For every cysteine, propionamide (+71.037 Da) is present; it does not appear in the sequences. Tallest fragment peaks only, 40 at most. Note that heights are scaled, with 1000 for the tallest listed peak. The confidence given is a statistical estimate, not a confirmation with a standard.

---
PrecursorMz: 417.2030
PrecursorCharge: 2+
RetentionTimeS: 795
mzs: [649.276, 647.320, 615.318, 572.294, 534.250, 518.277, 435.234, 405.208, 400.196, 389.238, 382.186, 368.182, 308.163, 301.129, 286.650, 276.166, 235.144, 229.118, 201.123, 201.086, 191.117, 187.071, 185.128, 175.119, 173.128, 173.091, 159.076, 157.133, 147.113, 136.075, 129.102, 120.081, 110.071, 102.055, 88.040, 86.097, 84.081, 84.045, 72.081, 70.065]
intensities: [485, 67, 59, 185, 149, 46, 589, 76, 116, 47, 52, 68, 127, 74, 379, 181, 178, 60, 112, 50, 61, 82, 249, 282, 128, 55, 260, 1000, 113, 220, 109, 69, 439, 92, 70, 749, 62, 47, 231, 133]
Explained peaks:
84.045: immonium E-H2O
86.097: immonium L/I
88.040: immonium D
102.055: immonium E
157.133: a2+
175.119: y1+
185.128: b2+
201.123: internal LD-CO
229.118: internal LD
276.166: y2+
405.208: y3+
534.250: y4+
649.276: y5+
Shortlist:
- ALDEETR (0.99)
Modifications: none
Calculated mass: 832.3927 Da
Precursor mass error: -1.5 ppm
Bond coverage: 5 of 6
Order not shown by the fragments: A1-L2

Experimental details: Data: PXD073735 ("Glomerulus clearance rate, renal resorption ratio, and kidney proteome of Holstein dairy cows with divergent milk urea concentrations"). Material from Bos taurus was analysed. Digest: trypsin. Spectra were acquired on Q Exactive HF.